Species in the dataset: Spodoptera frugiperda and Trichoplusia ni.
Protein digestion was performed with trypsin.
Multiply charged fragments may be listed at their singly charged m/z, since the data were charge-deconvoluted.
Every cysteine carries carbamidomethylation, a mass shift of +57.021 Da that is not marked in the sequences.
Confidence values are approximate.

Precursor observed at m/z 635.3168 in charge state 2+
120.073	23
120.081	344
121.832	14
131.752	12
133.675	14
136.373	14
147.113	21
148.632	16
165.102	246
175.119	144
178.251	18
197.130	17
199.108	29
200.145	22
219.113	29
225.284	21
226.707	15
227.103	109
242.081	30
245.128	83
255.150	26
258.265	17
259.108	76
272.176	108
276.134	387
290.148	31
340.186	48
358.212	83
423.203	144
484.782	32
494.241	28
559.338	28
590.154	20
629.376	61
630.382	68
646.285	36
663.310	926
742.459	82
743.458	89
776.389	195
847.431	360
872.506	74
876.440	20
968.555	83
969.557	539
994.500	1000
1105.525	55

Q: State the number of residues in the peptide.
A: 10 residues long.

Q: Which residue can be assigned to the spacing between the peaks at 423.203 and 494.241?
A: The gap is 71.038, which matches alanine (A), residue mass 71.037.

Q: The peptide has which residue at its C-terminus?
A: Arginine [R].

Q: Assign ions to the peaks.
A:
y1	175.12
y2	290.15
y5	663.31
y6	776.39
y7	847.43
y8	994.50
b2	276.13
b3	423.20
b4	494.24
y5-NH3	646.29
y9-NH3	1105.53
b2-NH3	259.11
internal FA	219.11
internal PF	245.13
internal IPF	358.21
immonium F	120.08

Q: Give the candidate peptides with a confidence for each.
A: FQFAIPFEDR (prob. 0.99)

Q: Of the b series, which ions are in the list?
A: b2, b3 and b4.

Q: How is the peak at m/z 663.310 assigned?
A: The ion observed at m/z 663.310 is y5. It represents the last 5 residues (PFEDR), charge 1+.

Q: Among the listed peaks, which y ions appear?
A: y1, y2, y5, y6, y7 and y8.

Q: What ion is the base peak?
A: mz=994.500; ion=y8; description=the last 8 residues (FAIPFEDR), charge 1+